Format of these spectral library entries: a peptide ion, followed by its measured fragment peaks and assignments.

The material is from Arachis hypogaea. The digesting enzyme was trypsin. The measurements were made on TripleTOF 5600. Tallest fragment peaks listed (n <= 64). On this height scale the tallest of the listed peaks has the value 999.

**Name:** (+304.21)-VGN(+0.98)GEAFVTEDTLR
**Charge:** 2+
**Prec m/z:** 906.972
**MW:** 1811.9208
# peak_mz;rel. int.;label
143.103;313;
145.103;207;
159.105;217;
160.083;251;
161.105;217;
163.103;409;
175.117;416;y1
188.108;254;
191.113;217;
201.184;999;
203.184;311;
219.193;855;
221.197;282;
226.116;250;
255.085;250;
259.092;315;
272.166;226;
305.208;375;
323.221;321;
340.188;298;
364.152;279;
365.213;234;
389.250;315;y3
390.258;262;
404.263;322;
404.284;574;b1
417.286;205;
420.241;196;
451.310;792;
451.334;189;
490.279;195;
576.329;774;b3
651.274;196;
653.367;444;
672.354;244;
715.399;195;
734.380;249;y6
768.386;406;
792.445;218;
815.440;195;y7-H2O
833.443;225;b6
862.390;291;
866.387;404;
869.473;219;
901.499;218;
949.573;289;
970.505;346;
1052.471;248;
1052.577;234;
1079.566;197;b8
1101.581;203;
1181.531;218;
1195.585;282;
1195.607;449;
1195.630;284;
1231.609;213;
1237.580;251;
1237.670;219;
1238.599;439;
1310.628;329;
1352.621;311;y12
1409.629;722;y13
1490.750;353;
1581.878;225;
Estimated confidence: probable

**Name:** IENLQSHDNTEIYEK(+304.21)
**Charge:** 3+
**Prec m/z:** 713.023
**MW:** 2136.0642
# peak_mz;rel. int.;label
110.075;314;
136.077;766;imm. Y
141.097;176;
145.106;146;
201.183;335;
203.183;224;
205.198;176;
215.140;403;a2
219.195;308;
221.197;242;
223.201;153;
243.133;528;b2
249.161;146;
305.208;214;tag ion
323.221;108;
339.161;104;b3-H2O
340.138;190;
357.173;132;b3
358.177;163;
367.134;93;int. HDN
388.297;152;
440.187;119;
450.174;119;
451.165;138;
451.315;707;y1
454.178;153;
468.196;123;
537.212;119;
552.294;119;
555.220;108;
562.346;401;y2-H2O
579.336;108;
580.332;187;
580.359;633;y2
580.392;132;
582.241;97;
597.224;146;
666.255;119;
684.256;210;
695.303;132;
743.419;999;y3
781.358;93;
809.347;123;
821.392;105;
856.479;206;
856.502;119;y4
856.530;149;
866.390;104;
937.429;257;b8
985.532;105;y5
995.438;89;
1004.396;93;
1011.442;108;
1038.485;179;
1039.419;191;
1051.485;102;b9
1134.513;225;b10-H2O
1150.490;93;
1152.516;227;b10
1246.532;108;
1264.569;93;
1281.534;146;
1282.584;155;
1425.714;108;
Estimated confidence: secure